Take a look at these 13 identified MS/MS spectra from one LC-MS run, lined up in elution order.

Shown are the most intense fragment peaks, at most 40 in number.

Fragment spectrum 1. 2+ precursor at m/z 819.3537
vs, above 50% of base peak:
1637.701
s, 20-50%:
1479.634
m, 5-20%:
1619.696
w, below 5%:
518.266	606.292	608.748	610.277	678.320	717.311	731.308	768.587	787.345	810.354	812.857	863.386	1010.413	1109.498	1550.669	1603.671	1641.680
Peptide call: SAPDGTVM(+15.99)EESGTGQR (strong)
Calculated monoisotopic mass: 1636.6999 Da
Precursor mass error: -4.3 ppm
Measured neutral mass: 1636.693 Da
Residues the ladder does not order: P3-T6, E9-S11, G12-R16
Ion assignments: {"518.266": "y5", "610.277": "b7-H2O", "717.311": "y7-NH3", "731.308": "y14-H2O++", "810.354": "precursor-H2O++", "863.386": "y8", "1010.413": "y9", "1109.498": "y10", "1479.634": "y14", "1550.669": "y15", "1637.701": "precursor"}

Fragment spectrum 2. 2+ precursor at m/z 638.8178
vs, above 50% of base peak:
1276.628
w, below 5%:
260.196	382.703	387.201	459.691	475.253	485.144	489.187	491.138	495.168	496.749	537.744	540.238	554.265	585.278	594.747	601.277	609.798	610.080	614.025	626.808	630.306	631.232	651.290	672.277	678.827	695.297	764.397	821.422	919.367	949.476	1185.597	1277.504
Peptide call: RTENGAC(+57.02)EVLK (strong)
Calculated monoisotopic mass: 1275.6241 Da
Precursor mass error: -2.4 ppm
Protein match: 3-dehydroquinate synthase (Amuc_0671, B2UPX3)
Measured neutral mass: 1275.621 Da
Residues the ladder does not order: R1-E3, N4-E8, L10-K11
Ion assignments: {"260.196": "y2", "387.201": "b3", "459.691": "b8++", "630.306": "precursor-NH3++", "1276.628": "precursor"}

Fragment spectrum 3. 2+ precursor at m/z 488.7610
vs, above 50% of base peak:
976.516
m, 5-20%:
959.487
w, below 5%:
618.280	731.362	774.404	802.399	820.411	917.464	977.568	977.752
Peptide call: RPGC(+57.02)FLAR (strong)
Calculated monoisotopic mass: 975.5073 Da
Precursor mass error: +0.2 ppm
Protein match: Phosphoenolpyruvate carboxykinase [GTP] (pckG, B2URF0)
Measured neutral mass: 975.507 Da
Residues the ladder does not order: P2-F5
Ion assignments: {"618.280": "b5", "731.362": "b6", "774.404": "a7", "802.399": "b7", "820.411": "y7", "976.516": "precursor"}

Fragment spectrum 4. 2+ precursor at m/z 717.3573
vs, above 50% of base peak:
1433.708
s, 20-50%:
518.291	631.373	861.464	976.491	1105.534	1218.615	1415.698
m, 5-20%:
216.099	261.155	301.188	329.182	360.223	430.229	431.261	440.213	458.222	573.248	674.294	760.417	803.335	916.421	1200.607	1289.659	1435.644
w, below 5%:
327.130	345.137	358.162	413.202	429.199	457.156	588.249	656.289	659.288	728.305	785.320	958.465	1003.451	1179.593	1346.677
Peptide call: SGALEDTELSAVNK (very strong)
Calculated monoisotopic mass: 1432.7046 Da
Precursor mass error: -3.1 ppm
Measured neutral mass: 1432.700 Da
Residues the ladder does not order: N13-K14
Ion assignments: {"216.099": "b3", "261.155": "y2", "301.188": "a4", "329.182": "b4", "358.162": "int(LED)", "360.223": "y3", "429.199": "int(ALED)", "430.229": "a5", "431.261": "y4", "440.213": "b5-H2O", "458.222": "b5", "518.291": "y5", "573.248": "b6", "631.373": "y6", "656.289": "b7-H2O", "674.294": "b7", "760.417": "y7", "785.320": "b8-H2O", "803.335": "b8", "861.464": "y8", "916.421": "b9", "976.491": "y9", "1003.451": "b10", "1105.534": "y10", "1200.607": "y11-H2O", "1218.615": "y11", "1289.659": "y12", "1346.677": "y13", "1433.708": "precursor"}

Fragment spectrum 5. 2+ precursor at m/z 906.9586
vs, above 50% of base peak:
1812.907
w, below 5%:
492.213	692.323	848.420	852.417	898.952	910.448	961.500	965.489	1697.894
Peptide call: DKDGYLGVIPHGSTEPK (strong)
Calculated monoisotopic mass: 1811.9054 Da
Precursor mass error: -1.5 ppm
Protein match: Putative ATP/GTP-binding protein (Amuc_0066, B2ULC2)
Measured neutral mass: 1811.903 Da
Residues the ladder does not order: K2-L6, G7-V8, P10-K17
Ion assignments: {"692.323": "b6", "848.420": "b8", "852.417": "y8", "961.500": "b9", "965.489": "y9", "1697.894": "y16", "1812.907": "precursor"}

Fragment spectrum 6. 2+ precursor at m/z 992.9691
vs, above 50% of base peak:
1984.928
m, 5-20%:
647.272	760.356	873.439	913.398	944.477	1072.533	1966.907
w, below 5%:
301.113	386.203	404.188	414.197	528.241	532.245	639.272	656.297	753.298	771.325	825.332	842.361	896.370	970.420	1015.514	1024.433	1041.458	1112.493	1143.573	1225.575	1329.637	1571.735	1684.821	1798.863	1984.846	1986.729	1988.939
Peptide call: ADNINQDAAGAAIIDQGDGR (very strong)
Calculated monoisotopic mass: 1983.9246 Da
Precursor mass error: -0.5 ppm
Protein match: Outer membrane autotransporter barrel domain protein (Amuc_1283, B2URM3)
Measured neutral mass: 1983.924 Da
Residues the ladder does not order: A1-D2, G17-R20
Ion assignments: {"301.113": "b3", "386.203": "a4", "404.188": "y4", "414.197": "b4", "528.241": "b5", "532.245": "y5", "639.272": "b6-NH3", "647.272": "y6", "656.297": "b6", "760.356": "y7", "771.325": "b7", "825.332": "b8-NH3", "842.361": "b8", "873.439": "y8", "896.370": "b9-NH3", "913.398": "b9", "944.477": "y9", "970.420": "b10", "1015.514": "y10", "1024.433": "b11-NH3", "1041.458": "b11", "1072.533": "y11", "1112.493": "b12", "1143.573": "y12", "1225.575": "b13", "1329.637": "y14", "1571.735": "y16", "1684.821": "y17", "1798.863": "y18", "1984.928": "precursor"}

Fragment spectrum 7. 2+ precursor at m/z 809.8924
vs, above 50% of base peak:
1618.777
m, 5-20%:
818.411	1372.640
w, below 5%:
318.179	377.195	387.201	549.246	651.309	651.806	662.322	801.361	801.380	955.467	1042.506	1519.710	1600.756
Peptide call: VFAC(+57.02)VSHGVLGDMAR (very strong)
Calculated monoisotopic mass: 1617.7756 Da
Precursor mass error: -3.3 ppm
Protein match: Ribose-phosphate pyrophosphokinase (prs, B2UL20)
Measured neutral mass: 1617.770 Da
Residues the ladder does not order: C4-V5, G8-V9, G11-D12, M13-R15
Ion assignments: {"318.179": "b3", "377.195": "y3", "549.246": "y5", "651.309": "y12++", "651.806": "y12++ isotope", "662.322": "y6", "801.380": "b7", "818.411": "y8", "955.467": "y9", "1042.506": "y10", "1372.640": "y13", "1519.710": "y14", "1618.777": "precursor"}

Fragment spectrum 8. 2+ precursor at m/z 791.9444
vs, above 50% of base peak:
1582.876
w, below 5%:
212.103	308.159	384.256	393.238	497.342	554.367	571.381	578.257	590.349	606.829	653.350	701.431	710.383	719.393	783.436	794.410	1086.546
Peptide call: KLAALGFYETQTIK (strong)
Calculated monoisotopic mass: 1581.8766 Da
Precursor mass error: -1.5 ppm
Protein match: Phenylalanine--tRNA ligase beta subunit (pheT, B2UP38)
Measured neutral mass: 1581.874 Da
Residues the ladder does not order: K1-A4, T10-K14
Ion assignments: {"384.256": "b4", "497.342": "b5", "554.367": "b6", "590.349": "y5", "653.350": "b12-H2O++", "701.431": "b7", "710.383": "b13-NH3++", "719.393": "y6", "783.436": "precursor-NH3++", "1086.546": "y9", "1582.876": "precursor"}

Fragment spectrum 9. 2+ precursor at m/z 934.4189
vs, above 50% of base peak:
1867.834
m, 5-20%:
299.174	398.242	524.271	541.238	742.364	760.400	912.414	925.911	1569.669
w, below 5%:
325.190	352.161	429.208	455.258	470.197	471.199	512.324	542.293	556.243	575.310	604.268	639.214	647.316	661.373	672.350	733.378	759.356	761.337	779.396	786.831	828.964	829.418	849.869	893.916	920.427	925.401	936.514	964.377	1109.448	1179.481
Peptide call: LGQVGSFASGM(+15.99)FEAYC(+57.02)K (very strong)
Calculated monoisotopic mass: 1866.8281 Da
Precursor mass error: -2.6 ppm
Protein match: Vitamin B12-dependent ribonucleotide reductase (Amuc_1970, B2UNR7)
Measured neutral mass: 1866.823 Da
Residues the ladder does not order: L1-Q3, S9-G10, M11-E13, A14-K17
Ion assignments: {"299.174": "b3", "398.242": "b4", "455.258": "b5", "541.238": "y4", "542.293": "b6", "760.400": "b8", "829.418": "b9-H2O", "925.401": "precursor-H2O++", "925.911": "precursor-NH3++", "964.377": "y7", "1179.481": "y10", "1569.669": "y14", "1867.834": "precursor"}

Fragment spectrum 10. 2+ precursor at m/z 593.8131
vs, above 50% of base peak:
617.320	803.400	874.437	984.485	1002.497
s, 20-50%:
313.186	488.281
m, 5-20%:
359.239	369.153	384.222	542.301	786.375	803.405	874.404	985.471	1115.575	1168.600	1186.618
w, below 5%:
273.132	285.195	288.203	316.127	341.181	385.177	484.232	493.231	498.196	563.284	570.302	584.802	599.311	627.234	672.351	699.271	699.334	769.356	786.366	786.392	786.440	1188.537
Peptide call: AIQAWEEALR (very strong)
Calculated monoisotopic mass: 1185.6142 Da
Precursor mass error: -2.2 ppm
Protein match: Tetratricopeptide TPR_2 repeat protein (Amuc_0025, B2UL83)
Measured neutral mass: 1185.612 Da
Residues the ladder does not order: L9-R10
Ion assignments: {"288.203": "y2", "313.186": "b3", "316.127": "int(WE)", "359.239": "y3", "384.222": "b4", "488.281": "y4", "570.302": "b5", "584.802": "precursor-H2O++", "599.311": "y5-H2O", "617.320": "y5", "786.375": "y6-NH3", "803.405": "y6", "874.437": "y7", "984.485": "y8-H2O", "985.471": "y8-NH3", "1002.497": "y8", "1115.575": "y9", "1186.618": "precursor"}

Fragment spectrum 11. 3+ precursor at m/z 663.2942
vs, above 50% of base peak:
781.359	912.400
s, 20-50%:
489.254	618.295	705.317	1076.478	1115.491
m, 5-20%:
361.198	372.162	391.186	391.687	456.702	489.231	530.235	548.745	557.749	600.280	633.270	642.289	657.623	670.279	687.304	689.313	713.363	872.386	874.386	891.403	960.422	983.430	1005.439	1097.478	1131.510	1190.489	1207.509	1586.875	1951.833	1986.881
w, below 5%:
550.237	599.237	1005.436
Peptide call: EKDFNAWNAMYEQWR (very strong)
Calculated monoisotopic mass: 1986.8683 Da
Precursor mass error: -3.8 ppm
Protein match: Transketolase (Amuc_0530, B2UNZ8)
Measured neutral mass: 1986.861 Da
Residues the ladder does not order: E1-A6, W14-R15
Ion assignments: {"361.198": "y2", "372.162": "int(NAW)", "391.186": "y5++", "456.702": "y6++", "489.254": "y3", "530.235": "b9-NH3++", "600.280": "y4-H2O", "618.295": "y4", "633.270": "y9-H2O++", "642.289": "y9++", "657.623": "precursor-NH3+++", "687.304": "b6-H2O", "705.317": "b6", "781.359": "y5", "891.403": "b7", "912.400": "y6", "983.430": "y7", "1005.439": "b8", "1076.478": "b9", "1097.478": "y8", "1190.489": "b10-NH3", "1207.509": "b10"}

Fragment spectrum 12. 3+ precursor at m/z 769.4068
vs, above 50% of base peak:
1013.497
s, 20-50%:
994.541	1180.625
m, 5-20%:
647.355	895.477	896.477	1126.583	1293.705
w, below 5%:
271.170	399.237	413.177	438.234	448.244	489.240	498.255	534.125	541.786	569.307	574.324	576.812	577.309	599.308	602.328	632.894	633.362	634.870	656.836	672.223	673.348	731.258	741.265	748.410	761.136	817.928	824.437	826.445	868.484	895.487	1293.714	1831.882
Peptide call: FLVHGGNVAVWIPENALQDAR (strong)
Calculated monoisotopic mass: 2305.1967 Da
Precursor mass error: +0.8 ppm
Protein match: Alpha amylase catalytic region (Amuc_1812, B2UN19)
Measured neutral mass: 2305.199 Da
Residues the ladder does not order: F1-V8, P13-A16, Q18-R21
Ion assignments: {"399.237": "int(VWI)", "448.244": "b9++", "489.240": "y4", "498.255": "y9-H2O++", "602.328": "y5", "647.355": "b12++", "656.836": "y11++", "824.437": "b8", "895.477": "b9", "994.541": "b10", "1013.497": "y9", "1126.583": "y10", "1180.625": "b11", "1293.714": "b12"}

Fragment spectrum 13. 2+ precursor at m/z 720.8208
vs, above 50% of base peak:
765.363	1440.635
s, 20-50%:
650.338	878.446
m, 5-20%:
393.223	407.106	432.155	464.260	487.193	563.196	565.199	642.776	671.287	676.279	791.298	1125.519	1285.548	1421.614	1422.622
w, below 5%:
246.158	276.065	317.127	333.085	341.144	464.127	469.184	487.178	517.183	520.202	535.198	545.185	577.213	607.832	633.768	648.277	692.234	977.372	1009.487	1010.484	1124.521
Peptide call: VGC(+57.02)DMIDWAFAR (very strong)
Calculated monoisotopic mass: 1439.6326 Da
Precursor mass error: -3.8 ppm
Protein match: N-acylglucosamine 2-epimerase (Amuc_1947, B2UNP4)
Measured neutral mass: 1439.627 Da
Residues the ladder does not order: A11-R12
Ion assignments: {"246.158": "y2", "276.065": "int(C(+57.02)D)", "317.127": "b3", "333.085": "int(GC(+57.02)D)", "393.223": "y3", "407.106": "int(C(+57.02)DM)", "432.155": "b4", "464.127": "int(GC(+57.02)DM)", "464.260": "y4", "535.198": "a5", "545.185": "b5-H2O", "563.196": "b5", "633.768": "y10-H2O++", "642.776": "y10++", "650.338": "y5", "671.287": "y11++", "676.279": "b6", "765.363": "y6", "791.298": "b7", "878.446": "y7", "977.372": "b8", "1009.487": "y8", "1010.484": "y8 isotope", "1124.521": "y9", "1440.635": "precursor"}

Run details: The sample was prepared from Akkermansia muciniphila ATCC BAA-835. The study asks how glycans shape growth and protein expression of Akkermansia muciniphila, Bifidobacterium breve and Bifidobacterium longum in monoculture and pairwise co-culture. Cultures were grown anaerobically for 24 h in BHI base medium alone or with glucose + N-acetylglucosamine, mucin or arabinoxylan, with three biological replicates each, and analysed by label-free proteomics. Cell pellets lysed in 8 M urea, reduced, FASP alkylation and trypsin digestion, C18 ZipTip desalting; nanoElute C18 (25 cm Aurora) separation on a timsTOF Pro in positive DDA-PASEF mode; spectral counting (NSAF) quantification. For digestion, trypsin was used. The mass spectrometer was timsTOF Pro.